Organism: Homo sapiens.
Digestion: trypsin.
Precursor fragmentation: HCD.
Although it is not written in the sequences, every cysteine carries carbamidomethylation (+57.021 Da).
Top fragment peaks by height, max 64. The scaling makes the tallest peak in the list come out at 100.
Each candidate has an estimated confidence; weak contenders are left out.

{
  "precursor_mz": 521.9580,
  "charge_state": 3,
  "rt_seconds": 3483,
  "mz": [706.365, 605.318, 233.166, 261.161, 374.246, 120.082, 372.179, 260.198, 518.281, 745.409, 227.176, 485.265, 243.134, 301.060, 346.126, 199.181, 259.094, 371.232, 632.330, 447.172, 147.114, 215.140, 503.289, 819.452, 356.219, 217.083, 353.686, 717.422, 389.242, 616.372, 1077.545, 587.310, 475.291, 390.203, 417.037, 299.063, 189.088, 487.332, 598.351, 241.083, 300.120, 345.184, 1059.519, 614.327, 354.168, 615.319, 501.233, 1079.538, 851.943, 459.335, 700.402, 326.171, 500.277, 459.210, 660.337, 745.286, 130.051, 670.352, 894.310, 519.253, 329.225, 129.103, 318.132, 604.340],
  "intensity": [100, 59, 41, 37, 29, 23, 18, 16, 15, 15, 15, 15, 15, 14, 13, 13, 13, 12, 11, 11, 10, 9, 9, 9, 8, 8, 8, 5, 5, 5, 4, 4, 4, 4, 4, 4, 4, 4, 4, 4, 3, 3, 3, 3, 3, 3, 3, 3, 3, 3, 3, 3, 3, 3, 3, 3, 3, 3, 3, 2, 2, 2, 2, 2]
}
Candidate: LFLLEEITSEELK (99%)
Modifications: none
Theoretical neutral mass: 1562.8443 Da
Error: +5.0 ppm
Intensity explained: 86%
Cleavages seen: 11 of 12
Source protein: Little elongation complex subunit 2 (ICE2, Q659A1)
Protein positions: 818-830
Observed mass: 1562.852 Da
Order not fixed by the main ion series: L1-F2
Fragment annotation:
147.114 → y1
260.198 → y2
389.242 → y3
518.281 → y4
605.318 → y5
706.365 → y6
353.686 → y6++
819.452 → y7
1077.545 → y9
261.161 → b2
374.246 → b3
487.332 → b4
616.372 → b5
745.409 → b6
129.103 → y1-H2O
371.232 → y3-H2O
500.277 → y4-H2O
587.310 → y5-H2O
1059.519 → y9-H2O
233.166 → a2
459.335 → a4
717.422 → a6
189.088 → TS internal
199.181 → LL-CO internal
215.140 → IT internal
217.083 → SE internal
227.176 → LL internal
241.083 → EE-H2O internal
243.134 → LE internal
259.094 → EE internal
300.120 → TSE-H2O internal
318.132 → TSE internal
346.126 → SEE internal
354.168 → LEE-H2O internal
356.219 → LLE internal
372.179 → LEE internal
447.172 → TSEE internal
459.210 → SEEL internal
485.265 → LLEE internal
503.289 → FLLE internal
120.082 → immonium F